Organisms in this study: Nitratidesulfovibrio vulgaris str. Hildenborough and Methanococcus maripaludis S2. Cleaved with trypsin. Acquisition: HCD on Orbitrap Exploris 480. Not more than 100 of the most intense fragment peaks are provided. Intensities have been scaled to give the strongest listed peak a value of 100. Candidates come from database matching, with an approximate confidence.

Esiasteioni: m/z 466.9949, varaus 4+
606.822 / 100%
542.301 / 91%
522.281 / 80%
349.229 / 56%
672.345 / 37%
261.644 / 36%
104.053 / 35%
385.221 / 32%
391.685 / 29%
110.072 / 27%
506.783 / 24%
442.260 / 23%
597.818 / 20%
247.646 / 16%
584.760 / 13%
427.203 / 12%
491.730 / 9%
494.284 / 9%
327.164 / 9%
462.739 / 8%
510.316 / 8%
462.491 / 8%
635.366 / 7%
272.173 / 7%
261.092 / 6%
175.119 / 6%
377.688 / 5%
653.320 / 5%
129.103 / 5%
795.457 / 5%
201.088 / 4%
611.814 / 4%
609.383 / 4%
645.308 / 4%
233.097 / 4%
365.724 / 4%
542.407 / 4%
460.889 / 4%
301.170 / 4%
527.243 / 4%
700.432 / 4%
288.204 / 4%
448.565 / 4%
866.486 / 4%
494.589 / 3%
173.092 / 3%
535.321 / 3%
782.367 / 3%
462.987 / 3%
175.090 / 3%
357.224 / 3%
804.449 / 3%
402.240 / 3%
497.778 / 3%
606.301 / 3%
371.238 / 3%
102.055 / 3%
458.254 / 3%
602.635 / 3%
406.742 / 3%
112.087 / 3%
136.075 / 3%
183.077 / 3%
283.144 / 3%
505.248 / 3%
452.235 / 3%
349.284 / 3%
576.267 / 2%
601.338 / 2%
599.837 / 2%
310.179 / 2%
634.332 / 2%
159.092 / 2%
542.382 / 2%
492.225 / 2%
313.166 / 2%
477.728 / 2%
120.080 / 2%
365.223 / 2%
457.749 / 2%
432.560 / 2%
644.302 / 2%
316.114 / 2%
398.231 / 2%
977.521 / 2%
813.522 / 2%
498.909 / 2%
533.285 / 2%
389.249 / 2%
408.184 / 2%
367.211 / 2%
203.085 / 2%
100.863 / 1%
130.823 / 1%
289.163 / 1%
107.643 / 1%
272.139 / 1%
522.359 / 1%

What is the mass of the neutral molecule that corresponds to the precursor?
Using (m/z − 1.00728) × 4, the mass is 1863.950 Da.

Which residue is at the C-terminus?
Arginine (R)

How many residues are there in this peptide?
16 amino acid residues.

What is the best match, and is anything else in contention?
RVEHMEAEADAVRVPR
Posterior probability: 99%
Alternatives: nothing close

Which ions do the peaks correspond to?
imm. E 102.055
imm. M 104.053
imm. H 110.072
imm. R-NH3 112.087
b2-NH3 2+ 120.080
internal EA-CO 173.092
y1 175.119
internal EA-H2O 183.077
internal EA 201.088
internal ME-CO 233.097
internal ME 261.092
b4 2+ 261.644
y2 272.173
internal EAD 316.114
b5 2+ 327.164
y6 2+ 349.229
a3 357.224
b3-H2O 367.211
y3 371.238
b3 385.221
b6 2+ 391.685
y7-NH3 2+ 398.231
y7 2+ 406.742
b7 2+ 427.203
y8 2+ 442.260
y12 3+ 448.565
prec-H2O 4+ 462.491
prec-NH3 4+ 462.739
prec-NH3 4+ isotope 462.987
b8 2+ 491.730
a4 494.284
y9-H2O 2+ 497.778
b13 3+ 498.909
b4-NH3 505.248
y9 2+ 506.783
y4-NH3 510.316
b4 522.281
b9 2+ 527.243
y10 2+ 542.301
b10 2+ 584.760
y11-H2O 2+ 597.818
y11 2+ 606.822
y5-NH3 609.383
b5 653.320
y12 2+ 672.345
b6 782.367
y7-NH3 795.457
y8-NH3 866.486

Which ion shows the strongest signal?
The peak at m/z 606.822 belongs to y11 2+, i.e. the last 11 residues (EAEADAVRVPR), charge 2+.

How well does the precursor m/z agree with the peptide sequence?
Theoretical m/z = 466.9916, thus error = +7.0 ppm.

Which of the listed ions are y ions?
y1, y2, y3, y6, y7, y8, y9, y10, y11 and y12.

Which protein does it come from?
Phage shock protein A (pspA, Q726W8, Nitratidesulfovibrio vulgaris), residues 174 to 189.